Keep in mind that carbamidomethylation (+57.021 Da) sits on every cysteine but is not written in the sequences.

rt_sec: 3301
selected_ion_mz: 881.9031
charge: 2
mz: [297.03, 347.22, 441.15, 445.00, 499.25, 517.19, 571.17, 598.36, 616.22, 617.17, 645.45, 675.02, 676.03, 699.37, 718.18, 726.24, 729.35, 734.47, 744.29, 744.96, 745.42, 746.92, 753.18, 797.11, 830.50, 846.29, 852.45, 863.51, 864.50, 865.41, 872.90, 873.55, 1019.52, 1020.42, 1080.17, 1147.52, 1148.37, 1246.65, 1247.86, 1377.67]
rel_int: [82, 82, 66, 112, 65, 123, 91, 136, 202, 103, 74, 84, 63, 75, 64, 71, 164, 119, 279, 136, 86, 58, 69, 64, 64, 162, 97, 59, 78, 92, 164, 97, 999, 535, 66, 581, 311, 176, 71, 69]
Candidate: VASGAMVQPGMEEETAR
Confidence: secure
Not ruled out: n/a
Modified residues: none | Calculated mass: 1761.8026 Da | Intensity explained: 70% | Bond coverage: 8 of 16 | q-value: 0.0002 | Taxon: Prymnesium parvum | Observed mass: 1761.792 Da
Peak identities:
- 297.03: b4-H2O
- 347.22: y3
- 499.25: b6-H2O
- 517.19: b6
- 598.36: b7-H2O
- 616.22: b7
- 617.17: b7 iso1
- 726.24: b8-H2O
- 734.47: y6
- 744.29: b8
- 797.11: y15²⁺
- 865.41: y7
- 872.90: parent-H2O²⁺
- 1019.52: y9
- 1020.42: y9 iso1
- 1147.52: y10
- 1148.37: y10 iso1
- 1246.65: y11
- 1377.67: y12

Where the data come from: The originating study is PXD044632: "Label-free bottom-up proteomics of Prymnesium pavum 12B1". Origin (species): Prymnesium parvum. Sample conditions: strain: 12B1; material: lyophilized cell pellet; extract: tryptic peptides (urea/SDS lysate). Protease for the digest: trypsin. Which instrument and fragmentation? Orbitrap Fusion and CID. Expect fragment mass errors of up to 0.5 m/z.